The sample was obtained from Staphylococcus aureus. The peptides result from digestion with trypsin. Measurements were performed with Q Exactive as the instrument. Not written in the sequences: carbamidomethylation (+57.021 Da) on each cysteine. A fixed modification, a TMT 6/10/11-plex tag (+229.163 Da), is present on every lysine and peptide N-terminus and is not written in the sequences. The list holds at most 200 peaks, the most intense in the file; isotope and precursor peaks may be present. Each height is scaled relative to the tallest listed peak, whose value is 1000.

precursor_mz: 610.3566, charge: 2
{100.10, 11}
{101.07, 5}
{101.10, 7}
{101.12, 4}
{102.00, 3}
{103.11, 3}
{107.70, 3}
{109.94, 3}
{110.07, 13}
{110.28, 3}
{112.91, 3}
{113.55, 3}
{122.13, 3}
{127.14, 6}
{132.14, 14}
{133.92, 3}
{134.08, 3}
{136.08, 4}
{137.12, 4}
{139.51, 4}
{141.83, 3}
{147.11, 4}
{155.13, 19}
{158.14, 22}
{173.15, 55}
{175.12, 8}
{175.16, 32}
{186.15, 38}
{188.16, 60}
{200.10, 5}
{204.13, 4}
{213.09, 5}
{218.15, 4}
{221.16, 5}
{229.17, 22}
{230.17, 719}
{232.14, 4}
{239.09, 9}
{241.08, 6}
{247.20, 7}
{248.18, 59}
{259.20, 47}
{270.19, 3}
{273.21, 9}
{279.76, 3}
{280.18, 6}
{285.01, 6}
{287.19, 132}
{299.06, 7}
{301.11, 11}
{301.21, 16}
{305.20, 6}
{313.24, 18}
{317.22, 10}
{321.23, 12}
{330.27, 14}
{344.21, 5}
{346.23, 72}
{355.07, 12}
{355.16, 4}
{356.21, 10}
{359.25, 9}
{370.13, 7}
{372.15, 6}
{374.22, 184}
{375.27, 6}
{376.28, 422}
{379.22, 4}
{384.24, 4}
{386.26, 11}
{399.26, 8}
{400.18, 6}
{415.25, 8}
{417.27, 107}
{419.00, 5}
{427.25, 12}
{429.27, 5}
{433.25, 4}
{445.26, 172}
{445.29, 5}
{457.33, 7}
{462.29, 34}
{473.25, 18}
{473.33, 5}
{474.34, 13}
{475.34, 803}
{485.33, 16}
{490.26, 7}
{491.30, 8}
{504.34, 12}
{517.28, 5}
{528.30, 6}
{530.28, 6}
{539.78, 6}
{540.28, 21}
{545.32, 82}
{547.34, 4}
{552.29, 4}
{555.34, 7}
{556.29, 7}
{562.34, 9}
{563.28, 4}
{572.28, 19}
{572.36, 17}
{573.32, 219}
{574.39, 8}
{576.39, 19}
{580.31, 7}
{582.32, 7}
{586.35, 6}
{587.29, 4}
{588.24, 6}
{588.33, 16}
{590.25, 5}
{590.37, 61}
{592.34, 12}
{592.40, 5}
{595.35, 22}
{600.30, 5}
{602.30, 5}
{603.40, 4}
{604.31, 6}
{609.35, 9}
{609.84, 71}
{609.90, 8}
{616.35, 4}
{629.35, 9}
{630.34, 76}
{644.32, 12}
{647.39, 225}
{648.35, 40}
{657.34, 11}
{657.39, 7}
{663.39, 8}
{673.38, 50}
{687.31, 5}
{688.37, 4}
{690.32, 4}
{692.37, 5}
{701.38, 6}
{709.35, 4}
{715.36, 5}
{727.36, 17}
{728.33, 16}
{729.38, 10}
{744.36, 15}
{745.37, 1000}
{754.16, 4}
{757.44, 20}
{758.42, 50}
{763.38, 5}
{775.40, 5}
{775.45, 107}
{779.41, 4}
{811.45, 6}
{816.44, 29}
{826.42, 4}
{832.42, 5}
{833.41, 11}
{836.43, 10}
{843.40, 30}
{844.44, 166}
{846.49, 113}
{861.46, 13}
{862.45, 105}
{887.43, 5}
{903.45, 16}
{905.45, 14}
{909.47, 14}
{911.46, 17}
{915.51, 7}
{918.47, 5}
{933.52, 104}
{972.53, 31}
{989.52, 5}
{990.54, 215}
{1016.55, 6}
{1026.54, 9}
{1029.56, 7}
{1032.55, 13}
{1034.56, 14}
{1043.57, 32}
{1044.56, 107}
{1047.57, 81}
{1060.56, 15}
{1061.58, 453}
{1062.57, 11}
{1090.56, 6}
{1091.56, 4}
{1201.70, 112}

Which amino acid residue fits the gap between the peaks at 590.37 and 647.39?
Gap: 57.02 | Match: glycine (G) | Residue mass: 57.02

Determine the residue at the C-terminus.
Lysine, written K.

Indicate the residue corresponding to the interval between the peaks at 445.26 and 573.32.
The two peaks differ by 128.06; this matches glutamine (Q), residue mass 128.06.

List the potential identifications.
1. GSAQGDVK [firm]

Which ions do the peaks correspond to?
y1 376.28
y2 475.34
y3 590.37
y4 647.39
y5 775.45
y6 846.49
y7 933.52
b1 287.19
b2 374.22
b3 445.26
b4 573.32
b5 630.34
b6 745.37
b7 844.44
y1-NH3 359.25
y2-H2O 457.33
y3-H2O 572.36
y5-H2O 757.44
y5-NH3 758.42
y5-H2O^2+ 379.22
y7-H2O 915.51
b2-H2O 356.21
b3-H2O 427.25
b4-NH3 556.29
b6-H2O 727.36
b7-H2O 826.42
a1 259.20
a2 346.23
a3 417.27
a4 545.32
a7 816.44
internal-AQ 200.10
internal-QGD 301.11
internal-AQGD 372.15
internal-QGDV 400.18
imm(Q) 101.07
tag ion 230.17

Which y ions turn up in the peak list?
y1, y2, y3, y4, y5, y6 and y7.

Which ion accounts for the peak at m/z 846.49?
m/z 846.49 represents y6, namely the last 6 residues (AQGDVK), charge 1+.

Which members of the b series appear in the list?
b1, b2, b3, b4, b5, b6 and b7.